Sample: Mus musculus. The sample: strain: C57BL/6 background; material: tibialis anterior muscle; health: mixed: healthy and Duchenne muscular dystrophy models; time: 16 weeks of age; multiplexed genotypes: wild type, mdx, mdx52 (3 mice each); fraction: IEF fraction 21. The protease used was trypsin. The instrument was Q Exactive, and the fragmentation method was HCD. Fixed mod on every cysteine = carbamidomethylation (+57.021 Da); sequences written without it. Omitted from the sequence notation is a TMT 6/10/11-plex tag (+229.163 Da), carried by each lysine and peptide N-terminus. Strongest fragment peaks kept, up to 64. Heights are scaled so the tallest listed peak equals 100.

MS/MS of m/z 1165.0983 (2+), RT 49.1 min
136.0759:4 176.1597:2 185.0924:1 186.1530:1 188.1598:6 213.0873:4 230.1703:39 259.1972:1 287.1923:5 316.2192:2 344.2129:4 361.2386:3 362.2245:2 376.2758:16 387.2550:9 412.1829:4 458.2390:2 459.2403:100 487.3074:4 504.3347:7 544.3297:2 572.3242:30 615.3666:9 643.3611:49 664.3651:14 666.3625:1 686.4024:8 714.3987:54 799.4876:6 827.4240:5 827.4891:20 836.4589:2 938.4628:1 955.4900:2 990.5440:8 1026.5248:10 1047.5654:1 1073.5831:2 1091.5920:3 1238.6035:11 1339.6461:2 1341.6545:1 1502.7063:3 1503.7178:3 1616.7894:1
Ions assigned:
- 459.24: b3
- 714.40: b6
- 643.36: b5
- 230.17: tag ion
- 572.32: b4
- 827.49: b7
- 376.28: y1
- 664.37: y3
- 1238.60: y8
- 1026.52: y6
- 615.37: a5
- 686.40: a6
- 990.54: b8
- 504.33: y2
- 799.49: a7
- 287.19: b1
- 827.42: y4
- 344.21: b2
- 136.08: immonium Y
- 213.09: int. PD
- 487.31: y2-17
- 412.18: int. PDAQ
- 1503.72: y10 13C
- 1502.71: y10
- 1091.59: b9
- 1339.65: y9
- 316.22: a2
- 955.49: y5
- 544.33: a4
- 1073.58: b9-18
- 259.20: a1
- 938.46: y5-17
- 185.09: int. PD-28
First choice: GGDLAAIYTPDAQYCQK 0.99
Mods: only the fixed ones | Calculated monoisotopic mass: 2328.1826 Da | Bond coverage: 15 of 16 | Source protein: Plasma kallikrein (Klkb1, P26262) | Order not shown by the fragments: P10-D11